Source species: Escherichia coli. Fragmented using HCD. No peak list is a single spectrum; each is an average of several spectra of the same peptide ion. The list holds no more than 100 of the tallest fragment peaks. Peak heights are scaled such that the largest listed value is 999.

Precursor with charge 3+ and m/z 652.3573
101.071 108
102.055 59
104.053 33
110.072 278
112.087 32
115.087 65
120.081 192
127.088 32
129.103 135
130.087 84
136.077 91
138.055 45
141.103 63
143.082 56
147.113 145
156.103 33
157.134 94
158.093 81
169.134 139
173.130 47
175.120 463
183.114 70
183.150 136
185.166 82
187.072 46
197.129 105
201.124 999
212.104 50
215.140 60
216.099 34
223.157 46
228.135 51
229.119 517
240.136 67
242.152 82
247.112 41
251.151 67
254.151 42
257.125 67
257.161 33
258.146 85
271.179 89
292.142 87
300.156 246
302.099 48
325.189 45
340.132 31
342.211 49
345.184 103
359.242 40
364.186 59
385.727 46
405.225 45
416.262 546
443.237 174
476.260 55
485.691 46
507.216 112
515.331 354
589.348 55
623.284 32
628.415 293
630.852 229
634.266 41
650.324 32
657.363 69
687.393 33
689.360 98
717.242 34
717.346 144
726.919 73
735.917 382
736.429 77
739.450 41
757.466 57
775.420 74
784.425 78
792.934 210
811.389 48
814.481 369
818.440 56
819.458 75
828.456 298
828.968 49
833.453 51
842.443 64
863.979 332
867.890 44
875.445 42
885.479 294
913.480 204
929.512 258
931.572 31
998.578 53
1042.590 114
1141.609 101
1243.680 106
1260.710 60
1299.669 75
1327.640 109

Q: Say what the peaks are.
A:
102.055: E immonium
112.087: R-NH3 immonium
115.087: internal-AA-CO
143.082: internal-AA
158.093: y1-NH3+
169.134: internal-PV-CO
175.120: y1+
187.072: internal-GE
197.129: internal-PV
201.124: a2+
212.104: internal-NP
228.135: internal-VGA
229.119: b2+
242.152: internal-GAL
257.125: internal-AAN
271.179: y2-NH3+
300.156: b3+
325.189: internal-NPI
342.211: y3-NH3+
359.242: y3+
416.262: y4+
515.331: y5+
628.415: y6+
630.852: y12++
657.363: internal-PIPVLD[Cation:Na]
687.393: y13++
726.919: y14-H2O++
735.917: y14++
736.429: y14++ iso1
739.450: y7-H2O+
757.466: y7+
784.425: y15-NH3++
792.934: y15++
814.481: y8+
819.458: y16-H2O++
828.456: y16++
828.968: y16++ iso1
863.979: y17++
1243.680: y12-NH3+
1299.669: a13+
1327.640: b13+

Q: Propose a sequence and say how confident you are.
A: DLAANPIPVLDGELVGALR plus a sodium ion in place of a proton (+21.982 Da), site not determined
ID confidence: firm

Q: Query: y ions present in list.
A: y1, y3, y4, y5, y6, y7, y8, y12, y13, y14, y15, y16 and y17.